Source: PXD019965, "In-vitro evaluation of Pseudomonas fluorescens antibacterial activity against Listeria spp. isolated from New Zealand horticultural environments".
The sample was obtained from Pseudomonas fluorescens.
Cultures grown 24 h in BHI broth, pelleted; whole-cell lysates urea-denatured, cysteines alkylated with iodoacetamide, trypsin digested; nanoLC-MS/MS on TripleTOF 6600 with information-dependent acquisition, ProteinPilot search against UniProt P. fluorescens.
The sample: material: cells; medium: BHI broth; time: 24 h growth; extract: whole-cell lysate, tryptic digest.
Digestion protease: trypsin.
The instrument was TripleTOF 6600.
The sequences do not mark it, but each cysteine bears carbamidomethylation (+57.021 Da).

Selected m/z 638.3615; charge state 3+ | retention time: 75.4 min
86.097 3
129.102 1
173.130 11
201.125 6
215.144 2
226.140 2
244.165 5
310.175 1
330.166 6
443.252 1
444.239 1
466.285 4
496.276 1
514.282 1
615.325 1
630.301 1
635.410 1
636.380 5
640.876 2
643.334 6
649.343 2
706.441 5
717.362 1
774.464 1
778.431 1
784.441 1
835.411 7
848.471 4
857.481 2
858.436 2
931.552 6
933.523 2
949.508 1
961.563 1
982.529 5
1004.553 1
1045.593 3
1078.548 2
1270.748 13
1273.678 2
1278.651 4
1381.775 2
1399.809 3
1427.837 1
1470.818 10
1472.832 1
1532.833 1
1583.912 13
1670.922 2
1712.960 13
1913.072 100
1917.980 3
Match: SLELAEPKNPQALVLYK (prob. 99%)
Calculated monoisotopic mass: 1912.0670 Da | Explained intensity: 81% | Cleavages seen: 10 of 16 | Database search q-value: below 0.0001 | Measured neutral mass: 1912.063 Da
Identified fragments:
ion	m/z
imm(L/I)	86.10
y1-H2O	129.10
a2	173.13
b2	201.13
y2	310.18
b3	330.17
b4	443.25
y8^2+	466.29
b5-H2O	496.28
b5	514.28
y5	635.41
b6	643.33
y6	706.44
y15-NH3^2+	848.47
y8	931.55
b9	982.53
y9	1045.59
y11	1270.75
b12	1278.65
y12-H2O	1381.78
y12	1399.81
y13	1470.82
b14-H2O	1472.83
y14	1583.91
y15	1712.96
precursor	1913.07